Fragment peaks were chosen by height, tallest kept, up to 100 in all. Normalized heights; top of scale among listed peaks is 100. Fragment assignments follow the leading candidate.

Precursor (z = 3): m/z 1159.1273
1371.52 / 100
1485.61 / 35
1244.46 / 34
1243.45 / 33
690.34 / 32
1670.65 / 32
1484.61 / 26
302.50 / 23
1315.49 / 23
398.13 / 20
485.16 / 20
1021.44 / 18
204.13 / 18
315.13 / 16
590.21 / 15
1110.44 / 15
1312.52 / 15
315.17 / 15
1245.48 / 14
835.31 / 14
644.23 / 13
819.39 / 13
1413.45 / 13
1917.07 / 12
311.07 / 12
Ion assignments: 204.13 y2 +GK; 690.34 y7; 819.39 y8 +E; 1021.44 y10 +SD; 1243.45 y11 +C[Cysteinyl]; 1371.52 y13 +GA; 1484.61 y14 +I; 1670.65 y16 +GE; 590.21 b7; 835.31 b10 +ASS; 315.17 y3-H2O; 1312.52 y24-NH3²⁺; 398.13 b5-H2O; 485.16 b6-H2O; 315.13 internal EQG; 1244.46 y11 13C; 1485.61 y14 13C
Best match: EGGGDSSASSPTEEEQEQGEIGAC[Cysteinyl]SDEGTAQEGK - 0.40
Observed mass: 3474.360 Da

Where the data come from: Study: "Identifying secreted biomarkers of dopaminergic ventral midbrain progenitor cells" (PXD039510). The sample under study is from Homo sapiens. Recorded for this sample: method: label-free LC-MS/MS, Q Exactive HF-X. Digestion was done with trypsin. Fragmentation: HCD.